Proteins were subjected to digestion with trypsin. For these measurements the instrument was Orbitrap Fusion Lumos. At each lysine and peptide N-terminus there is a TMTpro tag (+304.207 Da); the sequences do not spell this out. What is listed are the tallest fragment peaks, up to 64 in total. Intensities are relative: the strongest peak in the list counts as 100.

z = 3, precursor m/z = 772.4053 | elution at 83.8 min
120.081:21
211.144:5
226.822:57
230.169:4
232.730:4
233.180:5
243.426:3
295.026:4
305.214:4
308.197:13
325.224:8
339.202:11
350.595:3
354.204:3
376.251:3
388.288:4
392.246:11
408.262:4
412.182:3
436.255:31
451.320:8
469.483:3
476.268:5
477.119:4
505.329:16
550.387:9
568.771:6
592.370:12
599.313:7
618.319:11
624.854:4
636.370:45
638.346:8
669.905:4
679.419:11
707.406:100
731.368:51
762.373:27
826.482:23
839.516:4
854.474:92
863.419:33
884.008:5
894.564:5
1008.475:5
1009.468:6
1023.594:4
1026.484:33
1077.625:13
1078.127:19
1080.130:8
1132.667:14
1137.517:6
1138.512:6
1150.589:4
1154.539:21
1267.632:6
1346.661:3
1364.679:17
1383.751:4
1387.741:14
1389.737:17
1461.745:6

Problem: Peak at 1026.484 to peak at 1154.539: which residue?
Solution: Gap 128.055: glutamine (Q), residue mass 128.059.

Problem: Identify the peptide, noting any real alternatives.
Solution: SLMAFPPLQYTGSPSTASR - almost certain

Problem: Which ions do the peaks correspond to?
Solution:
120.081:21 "imm F"
211.144:5 "int. PL"
226.822:57 "?"
230.169:4 "?"
232.730:4 "?"
233.180:5 "?"
243.426:3 "?"
295.026:4 "?"
305.214:4 "intact tag"
308.197:13 "int. PPL"
325.224:8 "?"
339.202:11 "int. PLQ"
350.595:3 "?"
354.204:3 "?"
376.251:3 "?"
388.288:4 "?"
392.246:11 "b1"
408.262:4 "?"
412.182:3 "?"
436.255:31 "int. PPLQ"
451.320:8 "?"
469.483:3 "?"
476.268:5 "?"
477.119:4 "?"
505.329:16 "b2"
550.387:9 "?"
568.771:6 "y11-H2O++"
592.370:12 "?"
599.313:7 "int. PPLQY"
618.319:11 "y6"
624.854:4 "?"
636.370:45 "b3"
638.346:8 "?"
669.905:4 "?"
679.419:11 "?"
707.406:100 "b4"
731.368:51 "y14++"
762.373:27 "y8"
826.482:23 "a5"
839.516:4 "?"
854.474:92 "b5"
863.419:33 "y9"
884.008:5 "?"
894.564:5 "?"
1008.475:5 "y10-H2O"
1009.468:6 "?"
1023.594:4 "?"
1026.484:33 "y10"
1077.625:13 "?"
1078.127:19 "?"
1080.130:8 "?"
1132.667:14 "?"
1137.517:6 "y11-NH3"
1138.512:6 "y11-NH3 M+1"
1150.589:4 "?"
1154.539:21 "y11"
1267.632:6 "y12"
1346.661:3 "y13-H2O"
1364.679:17 "y13"
1383.751:4 "?"
1387.741:14 "?"
1389.737:17 "?"
1461.745:6 "?"

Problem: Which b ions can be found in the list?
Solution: b1, b2, b3, b4 and b5.